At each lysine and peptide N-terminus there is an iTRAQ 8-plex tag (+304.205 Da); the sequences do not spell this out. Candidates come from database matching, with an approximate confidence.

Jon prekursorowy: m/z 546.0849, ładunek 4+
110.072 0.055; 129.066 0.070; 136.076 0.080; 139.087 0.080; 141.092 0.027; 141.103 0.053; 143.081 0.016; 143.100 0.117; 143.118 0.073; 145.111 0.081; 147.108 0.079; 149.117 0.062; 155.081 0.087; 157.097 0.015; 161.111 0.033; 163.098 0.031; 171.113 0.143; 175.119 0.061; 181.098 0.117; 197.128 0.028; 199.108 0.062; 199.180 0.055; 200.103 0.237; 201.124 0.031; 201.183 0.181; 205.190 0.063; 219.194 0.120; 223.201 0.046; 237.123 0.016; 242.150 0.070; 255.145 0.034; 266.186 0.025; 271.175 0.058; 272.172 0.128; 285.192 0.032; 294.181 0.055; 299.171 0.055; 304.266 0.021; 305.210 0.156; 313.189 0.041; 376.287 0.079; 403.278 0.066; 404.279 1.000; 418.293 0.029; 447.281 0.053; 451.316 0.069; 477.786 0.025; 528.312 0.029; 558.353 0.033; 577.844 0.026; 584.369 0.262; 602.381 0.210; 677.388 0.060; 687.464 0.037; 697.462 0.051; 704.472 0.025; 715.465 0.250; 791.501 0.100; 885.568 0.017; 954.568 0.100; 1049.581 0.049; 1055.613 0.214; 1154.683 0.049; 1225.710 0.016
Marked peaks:
175.119: y1 +R
272.172: y2 +P
704.472: y3 +K
791.501: y4 +S
954.568: y5 +Y
477.786: y5++
1055.613: y6 +T
528.312: y6++
1154.683: y7 +V
577.844: y7++
1225.710: y8 +A
677.388: y10++ +GA
404.279: b1 +V
602.381: b3 +PT
715.465: b4 +L
885.568: b6 +IG
255.145: y2-NH3
584.369: b3-H2O
697.462: b4-H2O
376.287: a1
129.066: internal GA
143.081: internal AA
143.118: internal IG-CO
171.113: internal IG
181.098: internal PT-H2O
199.108: internal PT
200.103: internal GAA
201.124: internal VT
242.150: internal IGA
299.171: internal GAAV
313.189: internal IGAA
136.076: immonium Y
305.210: tag ion
Sequence: VPTLIGAAVTYSKPR
Posterior probability: 99%
Lower-ranked matches: none
Chemical formula: C86[13C]14H169N25[15N]2O26
Precursor mass error: -1.7 ppm
Bond coverage: 13 of 14
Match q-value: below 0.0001
From protein: ATP synthase subunit g (A0A3Q1G1A5)
Protein positions: 12-26
Measured neutral mass: 2180.310 Da
Residues whose order the peaks leave open: P2-T3

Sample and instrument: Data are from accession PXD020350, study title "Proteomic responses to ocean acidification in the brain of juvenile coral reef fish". Organism of origin: Acanthochromis polyacanthus. Experimental condition: material: whole brain; time: juvenile, 5 weeks old; extract: protein, tryptic peptides, SCX fractionated; mixed channels: control and elevated CO2 (short-term, long-term, inter-generational) for sensitive and tolerant parental phenotypes. Digestion was done with trypsin. Acquisition was done on Q Exactive HF.